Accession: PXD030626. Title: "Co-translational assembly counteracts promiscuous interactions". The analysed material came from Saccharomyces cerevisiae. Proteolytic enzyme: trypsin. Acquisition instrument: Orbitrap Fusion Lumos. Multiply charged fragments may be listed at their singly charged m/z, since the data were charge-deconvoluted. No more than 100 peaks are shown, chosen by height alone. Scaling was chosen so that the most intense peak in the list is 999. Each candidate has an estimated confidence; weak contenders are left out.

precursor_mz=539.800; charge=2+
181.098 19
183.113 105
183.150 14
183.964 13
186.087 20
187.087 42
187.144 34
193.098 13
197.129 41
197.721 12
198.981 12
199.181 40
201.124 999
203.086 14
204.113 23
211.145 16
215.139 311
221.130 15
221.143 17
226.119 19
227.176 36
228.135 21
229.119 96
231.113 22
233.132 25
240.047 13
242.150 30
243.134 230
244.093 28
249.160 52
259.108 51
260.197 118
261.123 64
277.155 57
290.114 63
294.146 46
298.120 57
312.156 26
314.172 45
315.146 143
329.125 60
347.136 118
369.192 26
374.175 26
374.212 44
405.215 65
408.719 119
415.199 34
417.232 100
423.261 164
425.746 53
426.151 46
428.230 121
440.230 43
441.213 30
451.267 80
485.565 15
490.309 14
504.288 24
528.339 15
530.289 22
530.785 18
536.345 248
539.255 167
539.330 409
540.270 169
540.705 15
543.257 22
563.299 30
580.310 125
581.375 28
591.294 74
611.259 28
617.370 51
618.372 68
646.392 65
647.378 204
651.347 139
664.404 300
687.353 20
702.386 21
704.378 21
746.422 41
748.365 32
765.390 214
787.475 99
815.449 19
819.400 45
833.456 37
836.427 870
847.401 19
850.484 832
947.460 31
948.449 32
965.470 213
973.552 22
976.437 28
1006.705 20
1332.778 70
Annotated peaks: [(260.197, "y2 +IK"), (423.261, "y3 +Y"), (536.345, "y4 +L"), (664.404, "y5 +Q"), (850.484, "y6 +W"), (425.746, "y6^2"), (229.119, "b2 +DL"), (415.199, "b3 +W"), (543.257, "b4 +Q"), (819.400, "b6 +LY"), (647.378, "y5-17"), (833.456, "y6-17"), (417.232, "y6-17^2"), (201.124, "a2"), (405.215, "int. QLY"), (428.230, "int. LWQ"), (591.294, "int. WQLY")]
Interpretation: DLWQLYIK (99%)
Share of listed intensity explained: 39% | Bond coverage: 5 of 7 | Organism: Saccharomyces cerevisiae